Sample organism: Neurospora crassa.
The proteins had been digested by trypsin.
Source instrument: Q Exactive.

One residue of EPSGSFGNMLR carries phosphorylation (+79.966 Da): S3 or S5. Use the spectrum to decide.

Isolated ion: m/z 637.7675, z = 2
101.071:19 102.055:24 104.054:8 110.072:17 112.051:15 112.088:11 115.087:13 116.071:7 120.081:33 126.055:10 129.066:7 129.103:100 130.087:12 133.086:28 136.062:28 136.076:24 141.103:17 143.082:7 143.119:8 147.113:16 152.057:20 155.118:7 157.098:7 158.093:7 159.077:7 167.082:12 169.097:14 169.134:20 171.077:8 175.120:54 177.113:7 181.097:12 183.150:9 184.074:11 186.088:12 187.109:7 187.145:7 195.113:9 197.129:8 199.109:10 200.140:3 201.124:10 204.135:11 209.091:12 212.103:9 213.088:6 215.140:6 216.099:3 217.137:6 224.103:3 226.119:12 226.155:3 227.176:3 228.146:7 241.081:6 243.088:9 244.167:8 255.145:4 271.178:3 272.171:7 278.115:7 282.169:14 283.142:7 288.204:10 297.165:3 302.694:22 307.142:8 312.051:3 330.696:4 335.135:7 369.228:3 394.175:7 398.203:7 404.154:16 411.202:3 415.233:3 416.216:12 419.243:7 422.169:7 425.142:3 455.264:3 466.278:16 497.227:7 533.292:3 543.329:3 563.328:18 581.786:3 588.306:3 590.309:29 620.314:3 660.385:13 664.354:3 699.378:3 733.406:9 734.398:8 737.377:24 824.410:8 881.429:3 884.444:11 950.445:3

Supporting ion data: y7 at 824.410 and y8 at 881.429. Fit: S3, not S5. It is on S3, making the peptide EPS(+79.97)GSFGNMLR.

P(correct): 99%
Peak identities: 102.055 [a1]; 104.054 [M immonium]; 112.088 [R-NH3 immonium]; 120.081 [F immonium]; 158.093 [y1-NH3]; 175.120 [y1]; 199.109 [a2]; 209.091 [b2-H2O]; 271.178 [y2-NH3]; 288.204 [y2]; 419.243 [y3]; 533.292 [y4]; 590.309 [y5]; 737.377 [y6]; 824.410 [y7]; 881.429 [y8]; 950.445 [y9-H3PO4]